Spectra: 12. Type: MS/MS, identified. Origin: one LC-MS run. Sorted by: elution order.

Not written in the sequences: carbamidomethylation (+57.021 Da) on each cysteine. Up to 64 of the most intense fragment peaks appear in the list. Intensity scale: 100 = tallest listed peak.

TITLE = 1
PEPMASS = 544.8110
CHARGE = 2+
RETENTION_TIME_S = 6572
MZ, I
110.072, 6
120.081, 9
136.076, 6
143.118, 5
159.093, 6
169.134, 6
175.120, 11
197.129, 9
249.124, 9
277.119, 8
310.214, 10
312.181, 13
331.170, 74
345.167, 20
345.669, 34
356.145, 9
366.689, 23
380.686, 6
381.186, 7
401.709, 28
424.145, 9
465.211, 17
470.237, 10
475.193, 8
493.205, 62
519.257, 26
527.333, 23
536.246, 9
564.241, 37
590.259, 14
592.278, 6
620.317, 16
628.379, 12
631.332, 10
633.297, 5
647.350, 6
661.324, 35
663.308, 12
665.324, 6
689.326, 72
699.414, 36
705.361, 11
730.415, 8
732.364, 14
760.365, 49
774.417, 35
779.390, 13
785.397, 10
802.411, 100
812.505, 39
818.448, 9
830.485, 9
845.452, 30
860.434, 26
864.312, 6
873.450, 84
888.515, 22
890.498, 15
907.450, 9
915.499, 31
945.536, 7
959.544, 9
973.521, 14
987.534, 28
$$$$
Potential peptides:
- FEIATPALAR [very likely, 90%]
Peak labels:
120.081  imm(F)
175.120  y1
249.124  a2
277.119  b2
527.333  y5
628.379  y6
699.414  y7
812.505  y8

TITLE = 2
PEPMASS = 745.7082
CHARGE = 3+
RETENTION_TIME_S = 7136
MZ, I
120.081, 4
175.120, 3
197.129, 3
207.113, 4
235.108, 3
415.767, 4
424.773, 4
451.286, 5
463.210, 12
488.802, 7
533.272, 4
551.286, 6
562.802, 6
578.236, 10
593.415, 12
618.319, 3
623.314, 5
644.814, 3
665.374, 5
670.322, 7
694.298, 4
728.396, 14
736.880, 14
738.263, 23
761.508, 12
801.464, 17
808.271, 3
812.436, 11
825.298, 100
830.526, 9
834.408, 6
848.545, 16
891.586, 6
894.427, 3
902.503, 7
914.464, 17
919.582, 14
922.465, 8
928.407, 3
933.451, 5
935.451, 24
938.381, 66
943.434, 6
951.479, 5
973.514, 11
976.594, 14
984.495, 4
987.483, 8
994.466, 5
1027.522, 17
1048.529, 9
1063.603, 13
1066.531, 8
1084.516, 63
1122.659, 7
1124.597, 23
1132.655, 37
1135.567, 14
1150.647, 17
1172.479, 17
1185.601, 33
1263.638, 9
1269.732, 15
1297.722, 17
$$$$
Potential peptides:
- ILRPLPASAGSSFLSCDQCR [near certain, 99%]
Peak labels:
120.081  imm(F)
175.120  y1
207.113  int(SF-CO)
235.108  int(SF)
415.767  b8-H2O²⁺
424.773  b8²⁺
451.286  b9-H2O²⁺
463.210  y3
488.802  b10²⁺
578.236  y4
593.415  b5
670.322  y18³⁺
694.298  y12²⁺
738.263  y5
761.508  b7
808.271  y6-NH3
825.298  y6
830.526  b8-H2O
848.545  b8
919.582  b9
938.381  y7
976.594  b10
1122.659  a12
1132.655  b12-H2O
1150.647  b12
1172.479  y9
1269.732  a13
1297.722  b13

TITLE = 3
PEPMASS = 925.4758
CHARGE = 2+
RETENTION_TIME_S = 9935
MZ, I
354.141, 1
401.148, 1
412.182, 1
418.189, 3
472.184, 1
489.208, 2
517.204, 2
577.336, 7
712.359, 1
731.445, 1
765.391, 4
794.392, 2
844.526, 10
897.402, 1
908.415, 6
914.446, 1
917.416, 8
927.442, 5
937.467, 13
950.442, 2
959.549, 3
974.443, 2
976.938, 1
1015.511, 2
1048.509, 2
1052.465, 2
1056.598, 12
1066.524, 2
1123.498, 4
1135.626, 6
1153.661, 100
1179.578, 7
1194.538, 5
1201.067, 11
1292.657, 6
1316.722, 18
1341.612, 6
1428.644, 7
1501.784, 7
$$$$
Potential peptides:
- YANGGAYPPDLSLITAAR [very likely, 90%]
Peak labels:
517.204  b6-NH3
577.336  y11²⁺
731.445  y7
844.526  y8
959.549  y9
1056.598  y10
1135.626  y11-H2O
1153.661  y11
1316.722  y12
1501.784  y15
Likely interfering peptide: APQADVVFLPGNHSFAADGDSTAMISR, 3+, precursor 925.45. Ions: y7 765.391, y10 1052.465, y12 1194.538, y13 1341.612, y14 1428.644

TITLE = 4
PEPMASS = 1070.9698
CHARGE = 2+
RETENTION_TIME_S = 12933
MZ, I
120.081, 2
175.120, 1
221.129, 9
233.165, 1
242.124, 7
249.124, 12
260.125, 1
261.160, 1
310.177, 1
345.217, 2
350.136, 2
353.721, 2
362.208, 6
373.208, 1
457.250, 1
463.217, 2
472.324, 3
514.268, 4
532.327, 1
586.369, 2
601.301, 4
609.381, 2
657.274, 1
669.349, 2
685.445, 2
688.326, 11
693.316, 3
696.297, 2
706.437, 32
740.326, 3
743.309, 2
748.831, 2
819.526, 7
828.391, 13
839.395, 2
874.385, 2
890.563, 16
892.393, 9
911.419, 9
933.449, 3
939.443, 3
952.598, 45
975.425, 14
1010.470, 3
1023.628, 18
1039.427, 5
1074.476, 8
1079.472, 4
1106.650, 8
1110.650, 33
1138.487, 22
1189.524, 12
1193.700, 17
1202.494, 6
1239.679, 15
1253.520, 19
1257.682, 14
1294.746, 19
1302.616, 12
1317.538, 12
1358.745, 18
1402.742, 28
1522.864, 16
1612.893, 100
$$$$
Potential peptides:
- TFIFSDLDYM[Oxidation]GM[Oxidation]SSGFYK [very likely, 90%]
Peak labels:
120.081  imm(F)
221.129  a2
249.124  b2
310.177  y2
362.208  b3
457.250  y3
514.268  y4
601.301  y5
688.326  y6
693.316  b6-H2O
828.391  y8-CH4SO
874.385  y8-H2O
892.393  y8
939.443  b8
975.425  y9-CH4SO
1039.427  y9
1138.487  y10-CH4SO
1202.494  y10
1253.520  y11-CH4SO
1317.538  y11

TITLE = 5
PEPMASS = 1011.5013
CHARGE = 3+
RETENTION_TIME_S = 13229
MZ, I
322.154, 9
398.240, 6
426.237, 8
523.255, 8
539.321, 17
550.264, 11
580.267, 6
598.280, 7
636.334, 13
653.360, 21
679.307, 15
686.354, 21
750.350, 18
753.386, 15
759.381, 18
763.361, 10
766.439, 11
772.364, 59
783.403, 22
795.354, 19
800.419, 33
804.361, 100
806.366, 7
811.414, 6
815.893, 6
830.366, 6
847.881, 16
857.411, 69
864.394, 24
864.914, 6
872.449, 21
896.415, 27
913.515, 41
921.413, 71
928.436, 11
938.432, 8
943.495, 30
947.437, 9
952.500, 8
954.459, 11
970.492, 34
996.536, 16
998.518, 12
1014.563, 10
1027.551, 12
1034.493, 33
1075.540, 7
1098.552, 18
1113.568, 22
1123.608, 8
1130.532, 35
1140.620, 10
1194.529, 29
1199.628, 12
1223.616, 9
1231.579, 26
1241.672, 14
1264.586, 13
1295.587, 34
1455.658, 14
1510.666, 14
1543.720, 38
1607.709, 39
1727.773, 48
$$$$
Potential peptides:
- INPGTGIIFNITPSPGGTTCLGNAELDM[Oxidation]R [near certain, 99%]
Peak labels:
322.154  y2
426.237  int(NITP)
523.255  b6-NH3
539.321  int(PGTGII)
550.264  y4
636.334  b7-NH3
653.360  b7
679.307  y5
750.350  y6
766.439  b8
772.364  y15-CH4SO²⁺
795.354  y15-H2O²⁺
804.361  y15²⁺
847.881  y16²⁺
857.411  y8-CH4SO
864.394  y7
896.415  y17²⁺
913.515  b9
921.413  y8
938.432  y18-NH3²⁺
970.492  y9-CH4SO
1027.551  b10
1034.493  y9
1123.608  b11-NH3
1130.532  y10-CH4SO
1140.620  b11
1194.529  y10
1231.579  y11-CH4SO
1241.672  b12
1295.587  y11
1510.666  y14
1543.720  y15-CH4SO
1607.709  y15

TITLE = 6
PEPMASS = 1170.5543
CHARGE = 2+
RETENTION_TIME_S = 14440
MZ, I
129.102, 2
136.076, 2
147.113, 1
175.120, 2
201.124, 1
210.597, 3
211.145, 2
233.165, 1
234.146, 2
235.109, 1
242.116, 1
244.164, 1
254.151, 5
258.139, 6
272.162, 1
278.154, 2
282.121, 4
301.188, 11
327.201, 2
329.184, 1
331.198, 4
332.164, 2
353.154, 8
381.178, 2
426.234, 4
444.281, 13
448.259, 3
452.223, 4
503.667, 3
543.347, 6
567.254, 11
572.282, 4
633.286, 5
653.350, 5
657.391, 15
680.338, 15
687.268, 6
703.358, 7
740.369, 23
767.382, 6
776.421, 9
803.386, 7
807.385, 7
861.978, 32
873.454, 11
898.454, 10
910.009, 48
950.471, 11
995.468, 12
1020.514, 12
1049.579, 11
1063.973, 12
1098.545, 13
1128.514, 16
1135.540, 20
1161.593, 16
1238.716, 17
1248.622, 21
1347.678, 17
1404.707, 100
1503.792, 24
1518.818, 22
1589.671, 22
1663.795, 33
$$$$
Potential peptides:
- SGHAVDIFACSLDQVGLYEMK [very likely, 90%]
Peak labels:
129.102  y1-H2O
136.076  imm(Y)
147.113  y1
278.154  y2
282.121  b3
353.154  b4
452.223  b5
567.254  b6
680.338  b7
740.369  y6
898.454  b9
950.471  y8-NH3

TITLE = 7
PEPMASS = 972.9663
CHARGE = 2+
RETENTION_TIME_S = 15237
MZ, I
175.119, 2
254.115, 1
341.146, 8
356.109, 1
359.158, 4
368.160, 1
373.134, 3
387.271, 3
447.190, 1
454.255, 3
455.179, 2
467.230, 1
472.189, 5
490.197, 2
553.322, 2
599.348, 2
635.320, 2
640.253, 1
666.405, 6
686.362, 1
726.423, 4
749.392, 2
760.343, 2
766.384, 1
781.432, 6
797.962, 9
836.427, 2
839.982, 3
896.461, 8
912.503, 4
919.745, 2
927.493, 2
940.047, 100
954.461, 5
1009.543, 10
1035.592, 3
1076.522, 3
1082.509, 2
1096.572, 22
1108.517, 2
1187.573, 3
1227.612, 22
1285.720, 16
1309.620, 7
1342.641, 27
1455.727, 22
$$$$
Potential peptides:
- [Acetyl]-TQSMLDMSLDDIVAAHR [near certain, 99%]
Peak labels:
175.119  y1
254.115  b2-H2O
341.146  b3-H2O
359.158  b3
447.190  int(SMLD)
454.255  y4
472.189  b4-H2O
490.197  b4
553.322  y5
666.405  y6
781.432  y7
896.461  y8
1009.543  y9
1096.572  y10
1227.612  y11
1342.641  y12
1455.727  y13

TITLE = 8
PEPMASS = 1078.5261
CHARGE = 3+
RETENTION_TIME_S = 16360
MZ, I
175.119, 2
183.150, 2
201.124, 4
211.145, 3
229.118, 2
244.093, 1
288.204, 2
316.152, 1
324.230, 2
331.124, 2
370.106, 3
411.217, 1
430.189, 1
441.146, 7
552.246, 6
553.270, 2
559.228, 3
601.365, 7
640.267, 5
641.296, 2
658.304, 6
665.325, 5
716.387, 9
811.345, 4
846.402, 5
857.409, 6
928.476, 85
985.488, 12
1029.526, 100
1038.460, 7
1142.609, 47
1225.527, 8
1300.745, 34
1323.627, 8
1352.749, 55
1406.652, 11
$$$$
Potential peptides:
- DISDQVADDLHLGEDEEPLITPDDIAEIR [very likely, 90%]
Peak labels:
175.119  y1
183.150  int(PL-CO)
201.124  a2
211.145  int(PL)
229.118  b2
244.093  int(DQ)
288.204  y2
316.152  b3
324.230  int(PLI)
331.124  int(SDQ)
559.228  b5
601.365  y5
658.304  b6
716.387  y6
928.476  y8
1029.526  y9
1142.609  y10
1352.749  y12

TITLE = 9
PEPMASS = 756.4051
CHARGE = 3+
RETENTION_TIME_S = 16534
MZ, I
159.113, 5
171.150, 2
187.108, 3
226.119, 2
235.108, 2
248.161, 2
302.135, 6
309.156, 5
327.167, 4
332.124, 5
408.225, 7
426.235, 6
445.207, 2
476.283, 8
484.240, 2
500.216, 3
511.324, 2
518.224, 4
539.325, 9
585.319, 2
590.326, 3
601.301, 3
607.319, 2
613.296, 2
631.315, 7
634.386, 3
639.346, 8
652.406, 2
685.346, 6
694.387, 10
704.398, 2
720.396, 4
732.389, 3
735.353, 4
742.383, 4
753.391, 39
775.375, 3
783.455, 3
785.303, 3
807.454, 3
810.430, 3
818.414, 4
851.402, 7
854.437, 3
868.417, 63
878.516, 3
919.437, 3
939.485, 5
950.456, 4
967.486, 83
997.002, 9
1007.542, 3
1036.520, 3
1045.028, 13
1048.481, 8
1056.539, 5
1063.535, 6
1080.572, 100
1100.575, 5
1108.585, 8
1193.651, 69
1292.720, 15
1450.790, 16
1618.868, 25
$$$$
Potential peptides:
- SVDFSIPAGTVILVDNYSLTR [near certain, 99%]
Peak labels:
159.113  a2
187.108  b2
226.119  int(PAG)
235.108  int(FS)
302.135  b3
327.167  int(PAGT)
426.235  int(PAGTV)
476.283  y4
518.224  b5-H2O
631.315  b6-H2O
639.346  y5
753.391  y6
868.417  y7
950.456  y8-NH3
967.486  y8
1056.539  b11-H2O
1063.535  y9-NH3
1080.572  y9
1193.651  y10
1292.720  y11
1450.790  y13
1618.868  y15

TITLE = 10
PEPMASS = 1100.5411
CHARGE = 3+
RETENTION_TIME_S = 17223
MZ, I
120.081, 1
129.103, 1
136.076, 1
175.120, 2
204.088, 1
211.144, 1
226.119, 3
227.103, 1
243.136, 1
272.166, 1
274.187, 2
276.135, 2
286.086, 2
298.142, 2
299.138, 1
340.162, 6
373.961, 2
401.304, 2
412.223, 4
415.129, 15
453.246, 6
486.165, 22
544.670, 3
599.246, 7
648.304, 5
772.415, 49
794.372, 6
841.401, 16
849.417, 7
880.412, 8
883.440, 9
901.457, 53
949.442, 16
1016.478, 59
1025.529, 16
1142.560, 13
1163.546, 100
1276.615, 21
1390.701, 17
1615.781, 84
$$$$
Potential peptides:
- LADGMPLSDNSEVLLEPQNLFDEPACAVVR [very likely, 90%]
Peak labels:
120.081  imm(F)
175.120  y1
211.144  int(PL)
226.119  int(PQ)
227.103  int(EP)
243.136  int(LE)
274.187  y2
298.142  int(EPA)
340.162  int(PQN)
453.246  int(PQNL)
772.415  y7
883.440  y8-H2O
901.457  y8
1016.478  y9
1163.546  y10
1276.615  y11
1390.701  y12
1615.781  y14

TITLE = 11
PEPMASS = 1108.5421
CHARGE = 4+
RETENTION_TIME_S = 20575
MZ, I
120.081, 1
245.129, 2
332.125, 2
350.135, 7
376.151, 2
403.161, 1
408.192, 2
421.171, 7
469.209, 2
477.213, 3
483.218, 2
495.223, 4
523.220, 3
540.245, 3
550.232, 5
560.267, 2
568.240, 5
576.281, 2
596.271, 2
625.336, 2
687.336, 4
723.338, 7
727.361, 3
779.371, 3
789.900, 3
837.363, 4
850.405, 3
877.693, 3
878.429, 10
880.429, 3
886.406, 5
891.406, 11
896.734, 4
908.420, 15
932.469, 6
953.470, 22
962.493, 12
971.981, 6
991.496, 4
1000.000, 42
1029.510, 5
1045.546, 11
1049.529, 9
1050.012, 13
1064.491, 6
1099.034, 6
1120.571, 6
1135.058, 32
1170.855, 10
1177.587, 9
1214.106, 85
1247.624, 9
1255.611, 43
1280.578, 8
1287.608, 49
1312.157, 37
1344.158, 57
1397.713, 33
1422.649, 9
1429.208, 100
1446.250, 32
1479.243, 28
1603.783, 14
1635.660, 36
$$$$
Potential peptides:
- FSDFAPFYSVENAVGIIM[Oxidation]GTGNVGSYLRPEKDEANTYLSR [very likely, 85%]
Peak labels:
120.081  imm(F)
245.129  y2-NH3
332.125  b3-H2O
350.135  b3
408.192  int(PFY)
421.171  int(SDFA)
495.223  int(PFYS)
540.245  a5
550.232  b5-H2O
568.240  b5
723.338  int(PFYSVE)
789.900  y13²⁺
953.470  y8
962.493  y16-H2O²⁺
991.496  y17-NH3²⁺
1000.000  y17²⁺
1049.529  y18²⁺
1050.012  y38⁴⁺
1135.058  y20²⁺
1214.106  y22²⁺
1255.611  y23-CH4SO²⁺
1287.608  y23²⁺
1312.157  y24-CH4SO²⁺
1344.158  y24²⁺
1429.208  y26²⁺

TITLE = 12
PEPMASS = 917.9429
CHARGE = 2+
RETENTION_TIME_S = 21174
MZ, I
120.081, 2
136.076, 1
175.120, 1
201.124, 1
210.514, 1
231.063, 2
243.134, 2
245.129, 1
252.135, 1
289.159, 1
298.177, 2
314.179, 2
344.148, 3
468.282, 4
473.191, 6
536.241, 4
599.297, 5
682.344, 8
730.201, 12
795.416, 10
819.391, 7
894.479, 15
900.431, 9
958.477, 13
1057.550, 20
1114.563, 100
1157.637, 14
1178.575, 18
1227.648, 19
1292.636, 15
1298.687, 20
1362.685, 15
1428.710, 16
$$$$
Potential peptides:
- DDLEALGYVLM[Oxidation]YFNR [near certain, 99%]
Peak labels:
120.081  imm(F)
136.076  imm(Y)
175.120  y1
231.063  b2
344.148  b3
473.191  b4
599.297  y4
795.416  y6-CH4SO
1057.550  y8-CH4SO
1178.575  y9
1362.685  y11

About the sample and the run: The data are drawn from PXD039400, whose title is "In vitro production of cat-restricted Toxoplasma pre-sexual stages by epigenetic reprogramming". Organisms in this study: Homo sapiens and Toxoplasma gondii RH. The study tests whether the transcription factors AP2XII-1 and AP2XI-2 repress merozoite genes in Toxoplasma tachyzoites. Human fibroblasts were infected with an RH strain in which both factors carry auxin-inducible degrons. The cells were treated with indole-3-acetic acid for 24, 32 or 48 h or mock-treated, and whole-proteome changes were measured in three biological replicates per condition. Experimental condition: strain: RH AP2XII-1 mAID / AP2XI-2 mAID; material: infected human foreskin fibroblast cells; genotype: AP2XII-1 and AP2XI-2 conditional double knockdown (auxin-inducible degron); treatment: indole-3-acetic acid (AP2 depletion); time: 48 h; medium: DMEM with 10% fetal bovine serum. The proteins had been digested by trypsin. MS instrument: Q Exactive HF.